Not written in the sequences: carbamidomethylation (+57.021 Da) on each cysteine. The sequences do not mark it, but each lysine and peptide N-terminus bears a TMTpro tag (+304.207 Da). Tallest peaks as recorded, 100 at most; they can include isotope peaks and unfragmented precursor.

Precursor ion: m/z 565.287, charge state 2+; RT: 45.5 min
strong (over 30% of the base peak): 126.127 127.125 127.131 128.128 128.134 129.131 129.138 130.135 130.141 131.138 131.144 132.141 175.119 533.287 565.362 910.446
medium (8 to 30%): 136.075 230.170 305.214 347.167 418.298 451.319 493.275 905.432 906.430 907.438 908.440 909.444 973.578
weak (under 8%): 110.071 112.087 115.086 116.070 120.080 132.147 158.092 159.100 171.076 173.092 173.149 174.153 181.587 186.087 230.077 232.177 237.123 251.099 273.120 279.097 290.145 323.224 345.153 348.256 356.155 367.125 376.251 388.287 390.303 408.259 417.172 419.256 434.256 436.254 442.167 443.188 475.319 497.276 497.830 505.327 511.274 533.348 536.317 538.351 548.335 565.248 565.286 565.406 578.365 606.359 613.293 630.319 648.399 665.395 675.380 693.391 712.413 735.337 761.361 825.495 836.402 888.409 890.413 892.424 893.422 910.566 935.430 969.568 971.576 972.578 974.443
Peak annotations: y1 +R 175.119 | y2 +D 290.145 | b1 +M 436.254 | b2 +G 493.275 | b3 +L 606.359 | b4 +S 693.391 | y1-NH3 158.092 | y2-NH3 273.120 | y6-CH4SO 630.319 | b4-H2O 675.380 | a1 408.259 | a3 578.365 | a4 665.395 | precursor-CH4SO++ 533.287 | precursor++ 565.286 | R-NH3 immonium 112.087 | tag ion 305.214 | reporter 126.127 | reporter 127.125 | reporter 127.131 | reporter 128.128 | reporter 128.134 | reporter 129.131 | reporter 129.138 | reporter 130.135 | reporter 130.141 | reporter 131.138 | reporter 131.144 | reporter 132.141 | reporter 132.147
Top hit: MGLSM[Oxidation]DR
Assignment confidence: very high, 98%
PTMs: oxidation on M5
Chemical formula: C39[13C]7H81N11[15N]2O15S2
Intensity explained: 71%
Cleavages seen: 6 of 6
Precursor neutral mass: 1128.559 Da
Order not shown by the fragments: none

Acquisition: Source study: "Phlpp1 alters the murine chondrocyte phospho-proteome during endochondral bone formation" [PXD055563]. Organism(s): Mus musculus. Experimental condition: material: chondrocytes; extract: total protein (unenriched); fraction: 02. Proteolysis was carried out with trypsin. The instrument used was Orbitrap Fusion Lumos.